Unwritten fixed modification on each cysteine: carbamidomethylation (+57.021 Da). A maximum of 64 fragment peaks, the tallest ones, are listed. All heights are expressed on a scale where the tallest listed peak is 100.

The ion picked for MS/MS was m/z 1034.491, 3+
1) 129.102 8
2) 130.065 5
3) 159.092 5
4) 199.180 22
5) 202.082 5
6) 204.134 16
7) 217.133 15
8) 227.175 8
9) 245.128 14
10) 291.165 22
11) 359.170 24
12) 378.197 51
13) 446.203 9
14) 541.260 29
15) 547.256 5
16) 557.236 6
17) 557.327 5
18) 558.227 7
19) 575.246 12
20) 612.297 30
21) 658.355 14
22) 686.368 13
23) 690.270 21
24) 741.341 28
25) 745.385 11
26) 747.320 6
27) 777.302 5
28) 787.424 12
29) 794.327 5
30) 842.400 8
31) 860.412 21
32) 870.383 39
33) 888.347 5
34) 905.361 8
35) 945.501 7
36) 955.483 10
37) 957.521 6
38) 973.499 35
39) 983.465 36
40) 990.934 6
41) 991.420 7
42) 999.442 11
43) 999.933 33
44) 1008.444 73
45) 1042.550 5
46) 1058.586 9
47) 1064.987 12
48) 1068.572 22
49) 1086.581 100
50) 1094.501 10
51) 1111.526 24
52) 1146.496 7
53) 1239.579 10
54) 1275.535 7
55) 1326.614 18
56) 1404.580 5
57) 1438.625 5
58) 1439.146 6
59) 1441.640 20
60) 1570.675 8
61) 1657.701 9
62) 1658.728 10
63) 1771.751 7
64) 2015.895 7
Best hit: IIDSKETWIPFNSEDSQQLEEAYSSGK
ID confidence: 99%
Competing matches: none in contention
Calculated mass: 3100.4513 Da | Protein match: Triacylglycerol hydrolase DDHD2 (DDHD2, O94830) | Taxon: Homo sapiens | Measured neutral mass: 3100.451 Da | Order not fixed by the main ion series: D3-K5, P10-F11, G26-K27
Peak labels:
1) 129.102 8 <y(1)-H2O>
2) 130.065 5 <unassigned>
3) 159.092 5 <imm W>
4) 199.180 22 <a(2)>
5) 202.082 5 <int NS>
6) 204.134 16 <y(2)>
7) 217.133 15 <int PF-CO>
8) 227.175 8 <b(2)>
9) 245.128 14 <int PF>
10) 291.165 22 <y(3)>
11) 359.170 24 <int PFN>
12) 378.197 51 <y(4)>
13) 446.203 9 <int PFNS>
14) 541.260 29 <y(5)>
15) 547.256 5 <y(10)-H2O²⁺>
16) 557.236 6 <unassigned>
17) 557.327 5 <b(5)>
18) 558.227 7 <unassigned>
19) 575.246 12 <int PFNSE>
20) 612.297 30 <y(6)>
21) 658.355 14 <unassigned>
22) 686.368 13 <b(6)>
23) 690.270 21 <int PFNSED>
24) 741.341 28 <y(7)>
25) 745.385 11 <unassigned>
26) 747.320 6 <unassigned>
27) 777.302 5 <unassigned>
28) 787.424 12 <b(7)>
29) 794.327 5 <unassigned>
30) 842.400 8 <unassigned>
31) 860.412 21 <unassigned>
32) 870.383 39 <y(8)>
33) 888.347 5 <unassigned>
34) 905.361 8 <unassigned>
35) 945.501 7 <a(8)>
36) 955.483 10 <b(8)-H2O>
37) 957.521 6 <unassigned>
38) 973.499 35 <b(8)>
39) 983.465 36 <y(9)>
40) 990.934 6 <unassigned>
41) 991.420 7 <unassigned>
42) 999.442 11 <y(18)-H2O²⁺>
43) 999.933 33 <y(18)-NH3²⁺>
44) 1008.444 73 <y(18)²⁺>
45) 1042.550 5 <unassigned>
46) 1058.586 9 <a(9)>
47) 1064.987 12 <y(19)²⁺>
48) 1068.572 22 <b(9)-H2O>
49) 1086.581 100 <b(9)>
50) 1094.501 10 <y(10)-NH3>
51) 1111.526 24 <y(10)>
52) 1146.496 7 <unassigned>
53) 1239.579 10 <y(11)>
54) 1275.535 7 <unassigned>
55) 1326.614 18 <y(12)>
56) 1404.580 5 <unassigned>
57) 1438.625 5 <unassigned>
58) 1439.146 6 <unassigned>
59) 1441.640 20 <y(13)>
60) 1570.675 8 <y(14)>
61) 1657.701 9 <y(15)>
62) 1658.728 10 <unassigned>
63) 1771.751 7 <y(16)>
64) 2015.895 7 <y(18)>

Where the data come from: The sample is from Homo sapiens. Protein digestion was performed with trypsin. Fragmentation type: HCD.